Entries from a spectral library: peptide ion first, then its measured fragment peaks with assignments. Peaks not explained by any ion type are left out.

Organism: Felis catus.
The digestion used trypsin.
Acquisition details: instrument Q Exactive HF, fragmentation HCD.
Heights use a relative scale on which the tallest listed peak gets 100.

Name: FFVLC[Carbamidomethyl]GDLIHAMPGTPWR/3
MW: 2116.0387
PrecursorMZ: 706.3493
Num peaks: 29
104.053 4 imm. M
110.072 19 imm. H
120.081 100 imm. F
133.043 4 imm. C(cam)
158.093 3 y1-NH3
159.091 14 imm. W
175.119 16 y1
185.165 6 int VL-CO
201.124 5 int DL-CO
209.105 6 int HA
213.160 3 int VL
219.150 6 int FV-CO
229.118 3 int DL
247.143 3 int FV
267.149 45 a2
274.123 4 int LC[Carbamidomethyl]
286.140 3 int GDL
295.144 30 b2
333.087 16 int C[Carbamidomethyl]GD
394.211 4 b3
441.225 5 y3-NH3
446.170 9 int LC[Carbamidomethyl]GD
458.253 5 y3
526.759 4 y9++
713.373 21 y6
844.414 10 y7
915.452 15 y8
1052.510 19 y9
1165.594 4 y10
Conf.: high